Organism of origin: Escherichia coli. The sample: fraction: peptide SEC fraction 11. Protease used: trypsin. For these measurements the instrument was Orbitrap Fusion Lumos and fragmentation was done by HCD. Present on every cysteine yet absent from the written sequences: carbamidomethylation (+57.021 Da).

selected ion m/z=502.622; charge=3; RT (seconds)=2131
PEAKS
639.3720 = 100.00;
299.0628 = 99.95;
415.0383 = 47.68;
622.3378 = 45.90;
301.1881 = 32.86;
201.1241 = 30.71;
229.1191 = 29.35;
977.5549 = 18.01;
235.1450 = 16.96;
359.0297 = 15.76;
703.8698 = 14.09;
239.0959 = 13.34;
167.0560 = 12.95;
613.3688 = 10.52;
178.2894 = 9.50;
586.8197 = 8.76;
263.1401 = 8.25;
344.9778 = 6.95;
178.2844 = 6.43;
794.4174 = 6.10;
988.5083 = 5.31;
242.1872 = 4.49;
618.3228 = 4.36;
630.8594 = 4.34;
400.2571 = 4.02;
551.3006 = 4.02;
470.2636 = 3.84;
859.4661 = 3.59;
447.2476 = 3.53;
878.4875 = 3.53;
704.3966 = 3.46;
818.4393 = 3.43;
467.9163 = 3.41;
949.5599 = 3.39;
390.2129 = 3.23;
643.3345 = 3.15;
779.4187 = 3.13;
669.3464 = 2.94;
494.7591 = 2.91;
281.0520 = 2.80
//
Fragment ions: [(301.1881, "y3"), (400.2571, "y4"), (613.3688, "y6"), (639.3720, "y12^2"), (229.1191, "b2"), (794.4174, "b7"), (447.2476, "b8^2"), (630.8594, "y12-NH3^2"), (201.1241, "a2")]
Proposed peptide: VEPRPNTVNVVPGK
Certainty: 90%
Next best: none
PTMs: none; Formula: C66H112N20O20; Calculated mass: 1504.8362 Da; Cleavages seen: 5 of 13; From protein: Allantoate amidohydrolase (allC, P77425); Organism: Escherichia coli; Precursor neutral mass: 1504.844 Da; Order not fixed by the main ion series: V1-E2, P3-T7, N9-V10, P12-K14